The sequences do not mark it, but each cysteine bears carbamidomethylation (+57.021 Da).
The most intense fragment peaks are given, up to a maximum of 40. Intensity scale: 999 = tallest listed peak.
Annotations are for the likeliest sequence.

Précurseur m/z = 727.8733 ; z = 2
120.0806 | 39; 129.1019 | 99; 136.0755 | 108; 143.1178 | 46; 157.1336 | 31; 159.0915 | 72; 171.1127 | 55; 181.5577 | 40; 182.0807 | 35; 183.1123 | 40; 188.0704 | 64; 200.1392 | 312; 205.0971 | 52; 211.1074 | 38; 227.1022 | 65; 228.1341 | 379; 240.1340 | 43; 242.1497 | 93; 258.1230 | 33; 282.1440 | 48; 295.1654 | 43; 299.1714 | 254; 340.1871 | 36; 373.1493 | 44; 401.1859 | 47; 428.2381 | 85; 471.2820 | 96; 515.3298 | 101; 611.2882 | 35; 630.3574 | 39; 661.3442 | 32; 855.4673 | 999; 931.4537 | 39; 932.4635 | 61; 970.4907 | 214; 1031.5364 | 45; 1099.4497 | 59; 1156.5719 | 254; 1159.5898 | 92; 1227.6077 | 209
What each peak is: y4 = 515.3298, y5 = 630.3574, y7 = 855.4673, y7++ = 428.2381, y8 = 970.4907, y9 = 1156.5719, y10 = 1227.6077, b2 = 228.1341, b3 = 299.1714, b2-NH3 = 211.1074, b3-NH3 = 282.1440, a2 = 200.1392, int. AW = 258.1230, int. AWD = 373.1493, int. PQDNR = 611.2882, Imm-W = 159.0915
Likeliest peptide: NLAWDPQDNRLL, probability 0.99
Mass error: +0.5 ppm | Matched intensity: 70% | Bonds covered: 6 of 11 | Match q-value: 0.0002 | Protein's organism: Homo sapiens

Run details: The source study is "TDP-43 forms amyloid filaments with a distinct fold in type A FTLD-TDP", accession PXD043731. In terms of species, the sample is from Homo sapiens. Protease for the digest: chymotrypsin. The measurements used Orbitrap Eclipse as the mass spectrometer and HCD for fragmentation.